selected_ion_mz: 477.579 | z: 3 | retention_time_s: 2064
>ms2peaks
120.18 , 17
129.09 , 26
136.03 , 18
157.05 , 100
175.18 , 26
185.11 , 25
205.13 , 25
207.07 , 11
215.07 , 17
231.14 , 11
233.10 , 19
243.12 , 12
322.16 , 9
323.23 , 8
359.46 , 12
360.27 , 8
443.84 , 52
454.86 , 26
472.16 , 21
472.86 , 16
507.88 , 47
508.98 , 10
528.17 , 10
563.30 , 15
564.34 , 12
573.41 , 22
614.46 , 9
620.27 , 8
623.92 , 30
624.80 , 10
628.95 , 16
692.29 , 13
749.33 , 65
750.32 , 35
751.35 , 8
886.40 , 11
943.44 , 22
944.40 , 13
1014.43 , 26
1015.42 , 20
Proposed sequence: ALTMAGHGEQLFR
Certainty: very strong
PTMs: none; Chemical formula: C62H99N19O18S; Backbone bonds with an ion: 10 of 12; Measured neutral mass: 1429.715 Da; Order taken from the database: A1-L2, Q10-L11
What each peak is: 120.18 -> imm. F; 157.05 -> y1-H2O or a2; 175.18 -> y1; 185.11 -> b2; 322.16 -> y2; 443.84 -> y7²⁺; 507.88 -> y9²⁺; 563.30 -> y4; 573.41 -> y10²⁺; 623.92 -> y11²⁺; 628.95 -> b12²⁺; 692.29 -> y5; 749.33 -> y6; 750.32 -> y6+i; 886.40 -> y7; 943.44 -> y8; 944.40 -> y8+i; 1014.43 -> y9; 1015.42 -> y9+i

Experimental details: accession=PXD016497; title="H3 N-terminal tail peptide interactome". Origin (species): Xenopus laevis. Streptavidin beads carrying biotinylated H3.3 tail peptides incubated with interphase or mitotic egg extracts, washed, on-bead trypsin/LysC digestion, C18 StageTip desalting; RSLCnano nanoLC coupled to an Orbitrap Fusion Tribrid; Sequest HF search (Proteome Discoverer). The sample: material: egg extract; extract: biotinylated H3.3 N-terminal tail peptide pull-down, streptavidin beads. The sample was digested using trypsin. Fragment ions were generated by HCD. Expect fragment mass errors of up to 0.5 m/z.